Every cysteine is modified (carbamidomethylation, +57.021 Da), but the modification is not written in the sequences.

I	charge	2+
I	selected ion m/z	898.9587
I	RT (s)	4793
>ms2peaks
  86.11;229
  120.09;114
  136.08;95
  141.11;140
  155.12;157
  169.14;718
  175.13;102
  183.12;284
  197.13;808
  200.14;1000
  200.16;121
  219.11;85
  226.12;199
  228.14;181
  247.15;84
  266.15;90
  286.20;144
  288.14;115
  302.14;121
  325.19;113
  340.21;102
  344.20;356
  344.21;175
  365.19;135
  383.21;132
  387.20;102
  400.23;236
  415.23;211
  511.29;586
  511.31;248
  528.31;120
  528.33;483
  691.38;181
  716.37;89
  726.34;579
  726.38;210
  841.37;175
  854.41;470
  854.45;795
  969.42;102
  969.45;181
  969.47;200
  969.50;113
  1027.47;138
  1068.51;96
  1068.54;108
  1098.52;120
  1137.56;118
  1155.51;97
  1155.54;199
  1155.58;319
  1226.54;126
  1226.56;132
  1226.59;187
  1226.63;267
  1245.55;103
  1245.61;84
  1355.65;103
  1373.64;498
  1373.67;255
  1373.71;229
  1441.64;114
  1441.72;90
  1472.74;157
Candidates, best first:
1) NIPVFASVDYYPQRK: 99%
Elemental formula: C84H125N21O23 | Precursor error: -12.7 ppm | Share of listed intensity explained: 40% | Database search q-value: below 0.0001 | Precursor neutral mass: 1795.903 Da
Assignments: 528.33 -> y4; 691.38 -> y5; 854.45 -> y6; 969.47 -> y7; 1068.54 -> y8; 1155.58 -> y9; 1226.63 -> y10; 1373.67 -> y11; 1472.74 -> y12; 228.14 -> b2; 325.19 -> b3; 286.20 -> y2-NH3; 511.29 -> y4-NH3; 1137.56 -> y9-H2O; 1355.65 -> y11-H2O; 200.14 -> a2; 302.14 -> int. SVD; 344.20 -> int. PVF; 415.23 -> int. PVFA

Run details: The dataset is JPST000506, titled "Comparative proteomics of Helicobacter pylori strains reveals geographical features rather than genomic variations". Experimental condition: organism: Helicobacter pylori. enzyme=trypsin.